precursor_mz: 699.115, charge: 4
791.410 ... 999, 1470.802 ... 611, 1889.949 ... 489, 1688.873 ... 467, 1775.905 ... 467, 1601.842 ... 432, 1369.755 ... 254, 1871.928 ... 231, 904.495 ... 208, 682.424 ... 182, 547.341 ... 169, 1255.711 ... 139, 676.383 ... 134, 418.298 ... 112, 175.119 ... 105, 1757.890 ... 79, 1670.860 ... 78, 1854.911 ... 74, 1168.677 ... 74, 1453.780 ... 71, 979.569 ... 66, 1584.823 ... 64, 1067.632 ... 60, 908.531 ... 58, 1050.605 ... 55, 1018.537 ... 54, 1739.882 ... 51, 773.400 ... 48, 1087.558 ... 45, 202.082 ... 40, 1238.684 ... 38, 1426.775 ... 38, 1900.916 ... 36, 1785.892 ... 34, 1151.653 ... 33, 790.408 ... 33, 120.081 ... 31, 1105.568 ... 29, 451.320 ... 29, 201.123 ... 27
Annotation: 791.41 [b4], 1470.80 [y14], 1889.95 [y18], 1688.87 [y16], 1775.91 [y17], 1601.84 [y15], 1369.76 [y13], 1871.93 [y18-H2O], 904.50 [b5], 682.42 [y6], 547.34 [b2], 1255.71 [y12], 676.38 [b3], 418.30 [b1], 175.12 [y1], 1757.89 [y17-H2O], 1670.86 [y16-H2O], 1168.68 [y11], 1453.78 [y14-NH3], 979.57 [y9-NH3], 1584.82 [y15-NH3], 1067.63 [y10], 908.53 [y8-NH3], 1050.61 [y10-NH3], 1018.54 [b6], 773.40 [b4-H2O], 1087.56 [b7-H2O], 202.08 [internal-NS], 1238.68 [y12-NH3], 1151.65 [y11-NH3], 1105.57 [b7], 201.12 [internal-VT]
Peptide matches: {"(+304.21)-LEEDINSSMTNSTAASRPPVTLR": 0.99}
Mods: a TMTpro tag on the N-terminus
Calculated mass: 2792.4299 Da
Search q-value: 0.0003
Precursor neutral mass: 2792.431 Da

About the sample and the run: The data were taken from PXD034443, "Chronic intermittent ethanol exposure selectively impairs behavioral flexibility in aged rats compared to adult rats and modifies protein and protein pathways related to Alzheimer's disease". Taxonomy: Rattus norvegicus. The proteins were cleaved with trypsin. The spectra were recorded on Q Exactive HF.